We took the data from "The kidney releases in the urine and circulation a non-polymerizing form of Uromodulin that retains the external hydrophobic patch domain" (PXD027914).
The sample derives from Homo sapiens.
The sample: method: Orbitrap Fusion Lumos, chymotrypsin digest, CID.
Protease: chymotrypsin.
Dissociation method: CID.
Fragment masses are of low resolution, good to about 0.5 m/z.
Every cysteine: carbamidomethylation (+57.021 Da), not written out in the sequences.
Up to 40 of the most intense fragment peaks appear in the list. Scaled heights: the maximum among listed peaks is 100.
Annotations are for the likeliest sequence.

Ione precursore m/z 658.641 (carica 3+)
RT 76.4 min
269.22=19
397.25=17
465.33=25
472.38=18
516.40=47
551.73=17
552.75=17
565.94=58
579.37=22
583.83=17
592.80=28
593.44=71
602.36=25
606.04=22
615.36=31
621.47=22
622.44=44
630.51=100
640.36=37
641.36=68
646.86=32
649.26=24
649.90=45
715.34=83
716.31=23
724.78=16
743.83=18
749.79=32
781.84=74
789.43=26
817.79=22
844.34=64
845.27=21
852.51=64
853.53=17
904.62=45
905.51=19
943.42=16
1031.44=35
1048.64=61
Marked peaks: [(269.22, "y2"), (397.25, "y4"), (472.38, "y9++"), (516.40, "b9++"), (565.94, "b10++"), (593.44, "y11++"), (621.47, "b11-H2O++"), (630.51, "b11++"), (715.34, "y7"), (716.31, "y7 M+1"), (789.43, "b7 or b14++"), (817.79, "b15++"), (844.34, "y8"), (845.27, "y8 M+1"), (943.42, "y9"), (1031.44, "b9")]
Top hit: TDGVRMEEIVEGCTGALH, probability 0.90
Modifications: only the fixed ones
Molecular formula: C80H132N24O30S2
Calculated mass: 1972.8983 Da
Share of listed intensity explained: 44%
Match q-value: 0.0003
From protein: Junction plakoglobin (JUP, P14923)
Position in protein: 551-568
Neutral mass: 1972.901 Da
Termini: one end was not made by the enzyme
Residues the ladder does not order: T1-E7, E8-I9, G12-T14, L17-H18